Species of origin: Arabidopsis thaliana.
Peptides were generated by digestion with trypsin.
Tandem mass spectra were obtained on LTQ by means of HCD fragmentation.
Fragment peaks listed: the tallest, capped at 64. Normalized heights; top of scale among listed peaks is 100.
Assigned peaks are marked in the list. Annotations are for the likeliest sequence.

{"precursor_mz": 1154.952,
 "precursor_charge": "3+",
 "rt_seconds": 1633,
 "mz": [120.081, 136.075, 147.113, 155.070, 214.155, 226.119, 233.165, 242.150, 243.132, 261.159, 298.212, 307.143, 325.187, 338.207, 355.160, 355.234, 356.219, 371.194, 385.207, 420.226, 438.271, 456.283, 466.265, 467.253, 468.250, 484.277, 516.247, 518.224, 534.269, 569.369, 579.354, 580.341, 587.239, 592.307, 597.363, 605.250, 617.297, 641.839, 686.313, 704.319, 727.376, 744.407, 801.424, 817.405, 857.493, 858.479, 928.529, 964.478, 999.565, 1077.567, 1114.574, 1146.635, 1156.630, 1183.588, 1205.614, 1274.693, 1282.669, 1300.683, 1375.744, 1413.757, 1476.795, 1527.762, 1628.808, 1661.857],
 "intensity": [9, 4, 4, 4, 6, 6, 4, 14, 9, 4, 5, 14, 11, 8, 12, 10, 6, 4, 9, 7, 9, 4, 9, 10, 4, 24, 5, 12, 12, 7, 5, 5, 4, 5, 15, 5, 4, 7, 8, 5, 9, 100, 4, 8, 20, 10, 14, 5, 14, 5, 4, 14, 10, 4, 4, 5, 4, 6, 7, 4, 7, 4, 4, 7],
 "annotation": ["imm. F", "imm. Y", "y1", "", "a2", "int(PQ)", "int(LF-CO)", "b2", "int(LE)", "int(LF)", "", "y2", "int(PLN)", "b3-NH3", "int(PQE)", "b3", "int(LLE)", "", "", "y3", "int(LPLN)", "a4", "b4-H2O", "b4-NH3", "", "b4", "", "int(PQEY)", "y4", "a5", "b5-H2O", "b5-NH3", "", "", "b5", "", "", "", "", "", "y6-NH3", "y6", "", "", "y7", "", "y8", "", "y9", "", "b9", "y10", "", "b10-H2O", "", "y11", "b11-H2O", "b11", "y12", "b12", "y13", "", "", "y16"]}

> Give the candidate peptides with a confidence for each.
QLLEIPQEYSVLFLQGGATTQFAALPLNLC[+57.0215]K - 99%

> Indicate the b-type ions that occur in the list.
b2, b3, b4, b5, b9, b11 and b12.